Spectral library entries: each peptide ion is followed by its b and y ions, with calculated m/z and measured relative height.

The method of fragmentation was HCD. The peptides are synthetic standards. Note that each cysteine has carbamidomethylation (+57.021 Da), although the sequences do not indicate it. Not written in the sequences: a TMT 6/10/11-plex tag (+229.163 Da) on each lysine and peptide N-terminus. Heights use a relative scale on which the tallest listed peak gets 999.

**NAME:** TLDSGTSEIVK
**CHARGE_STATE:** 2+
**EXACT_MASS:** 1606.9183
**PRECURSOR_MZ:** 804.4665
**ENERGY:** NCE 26
m/z, Abundance, label
331.218, 260, b1
376.276, 599, y1
444.302, 210, b2
475.344, 290, y2
559.329, 999, b3
588.428, 210, y3
646.361, 120, b4
703.382, 50, b5
717.471, 80, y4
891.462, 60, b7
905.551, 70, y6
962.572, 150, y7
1020.505, 280, b8
1049.604, 739, y8
1133.589, 240, b9
1164.631, 200, y9
1232.657, 290, b10
1277.715, 160, y10
$$$$

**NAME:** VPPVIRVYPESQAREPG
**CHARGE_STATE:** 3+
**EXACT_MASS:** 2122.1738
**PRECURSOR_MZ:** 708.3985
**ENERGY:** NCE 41
m/z, Abundance, label
173.092, 400, y2
329.239, 999, b1
426.291, 60, b2
446.303, 110, b6(2+)
458.236, 40, y4
485.733, 30, y9(2+)
495.837, 30, b7(2+)
529.273, 40, y5
577.368, 80, b8(2+)
622.413, 310, b4
657.331, 20, y6
690.416, 60, b10(2+)
733.932, 60, b11(2+)
735.497, 30, b5
744.363, 150, y7
797.961, 80, b12(2+)
833.480, 20, b13(2+)
849.452, 40, y15(2+)
873.406, 40, y8
897.979, 210, y16(2+)
970.459, 230, y9
1133.522, 100, y10
1232.591, 70, y11
$$$$

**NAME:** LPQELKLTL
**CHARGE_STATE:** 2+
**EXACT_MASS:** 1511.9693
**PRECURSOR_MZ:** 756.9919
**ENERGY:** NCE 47
m/z, Abundance, label
233.150, 20, y2
343.254, 999, b1
440.307, 50, b2
568.366, 100, b3
697.408, 210, b4
703.492, 180, y4
810.492, 70, b5
816.576, 80, y5
945.618, 60, y6
1073.677, 20, y7
1170.729, 90, y8
$$$$

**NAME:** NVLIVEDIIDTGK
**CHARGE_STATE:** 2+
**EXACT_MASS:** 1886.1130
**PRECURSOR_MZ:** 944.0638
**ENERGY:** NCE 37
m/z, Abundance, label
344.213, 579, b1
376.276, 180, y1
433.297, 250, y2
443.282, 769, b2
534.345, 759, y3
556.366, 999, b3
649.372, 310, y4
669.450, 699, b4
762.456, 210, y5
768.518, 290, b5
875.540, 270, y6
897.561, 140, b6
990.567, 170, y7
1012.588, 410, b7
1119.609, 230, y8
1125.672, 130, b8
1218.678, 310, y9
1238.756, 60, b9
1331.762, 180, y10
1353.783, 120, b10
1444.846, 150, y11
1454.830, 30, b11
1543.914, 40, y12
$$$$

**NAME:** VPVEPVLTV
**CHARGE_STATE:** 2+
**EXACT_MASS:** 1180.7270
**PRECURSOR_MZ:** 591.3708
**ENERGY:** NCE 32
m/z, Abundance, label
118.086, 30, y1
219.134, 430, y2
329.239, 260, b1
332.218, 50, y3
525.360, 120, b3
528.339, 20, y5
654.402, 999, b4
751.455, 50, b5
850.524, 629, b6
963.608, 190, b7
$$$$

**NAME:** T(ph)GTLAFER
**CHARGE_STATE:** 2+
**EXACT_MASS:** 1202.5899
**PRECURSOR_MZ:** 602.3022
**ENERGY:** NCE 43
m/z, Abundance, label
175.119, 999, y1
304.162, 90, y2
397.214, 50, y7(2+)
411.184, 60, b1
451.230, 110, y3
522.267, 190, y4
569.253, 50, b3
635.351, 110, y5
682.337, 40, b4
736.399, 60, y6
753.375, 50, b5
793.420, 160, y7
$$$$

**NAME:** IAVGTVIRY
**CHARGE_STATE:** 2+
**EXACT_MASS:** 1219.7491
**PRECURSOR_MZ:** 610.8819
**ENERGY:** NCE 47
m/z, Abundance, label
182.081, 50, y1
338.182, 120, y2
343.254, 619, b1
414.291, 599, b2
451.266, 60, y3
513.360, 370, b3
550.335, 40, y4
570.381, 679, b4
671.429, 999, b5
708.404, 70, y6
770.497, 180, b6
807.472, 50, y7
878.509, 180, y8
$$$$

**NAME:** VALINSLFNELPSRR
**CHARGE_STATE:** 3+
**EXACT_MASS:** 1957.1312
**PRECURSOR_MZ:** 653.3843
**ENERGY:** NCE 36
m/z, Abundance, label
166.114, 20, y2(2+)
175.119, 689, y1
258.156, 260, y4(2+)
314.698, 500, y5(2+)
329.239, 270, b1
331.220, 20, y2
379.219, 60, y6(2+)
400.276, 360, b2
418.252, 30, y3
436.241, 100, y7(2+)
509.775, 190, y8(2+)
513.360, 999, b3
515.305, 470, y4
566.317, 80, y9(2+)
609.833, 70, y10(2+)
626.444, 799, b4
628.389, 190, y5
666.855, 130, y11(2+)
723.397, 120, y12(2+)
757.432, 90, y6
779.939, 140, y13(2+)
815.457, 539, y14(2+)
827.519, 899, b6
871.474, 180, y7
892.517, 320, b14(2+)
940.603, 410, b7
1018.543, 200, y8
1087.671, 130, b8
1131.627, 40, y9
1218.659, 50, y10
1330.757, 130, b10
1332.702, 60, y11
1443.841, 50, b11
1445.786, 30, y12
1627.926, 20, b13
1629.907, 20, y14
$$$$

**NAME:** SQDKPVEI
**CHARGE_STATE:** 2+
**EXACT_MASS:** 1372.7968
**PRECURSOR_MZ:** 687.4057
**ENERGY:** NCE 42
m/z, Abundance, label
261.145, 20, y2
317.202, 180, b1
360.213, 10, y3
445.261, 150, b2
457.266, 60, y4
459.276, 250, b4(2+)
507.803, 130, b5(2+)
557.337, 150, b6(2+)
560.288, 999, b3
621.858, 180, b7(2+)
814.524, 220, y5
917.546, 20, b4
929.551, 50, y6
1057.609, 40, y7
$$$$

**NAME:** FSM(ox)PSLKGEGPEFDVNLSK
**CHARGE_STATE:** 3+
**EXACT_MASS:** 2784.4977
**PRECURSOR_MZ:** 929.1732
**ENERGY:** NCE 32
m/z, Abundance, label
376.276, 589, y1
377.239, 609, b1
463.308, 769, y2
464.271, 280, b2
576.392, 370, y3
611.306, 440, b3
633.370, 340, b7(2+)
639.351, 80, y9(2+)
661.881, 90, b8(2+)
690.435, 589, y4
726.402, 699, b9(2+)
754.913, 300, b10(2+)
789.503, 999, y5
867.960, 300, b12(2+)
904.530, 330, y6
939.522, 350, y13(2+)
941.495, 200, b13(2+)
996.064, 180, y14(2+)
999.008, 599, b14(2+)
1048.542, 140, b15(2+)
1051.599, 320, y7
1088.107, 769, y16(2+)
1105.564, 150, b16(2+)
1162.106, 150, b17(2+)
1205.140, 130, y18(2+)
1277.694, 140, y9
1334.715, 360, y10
$$$$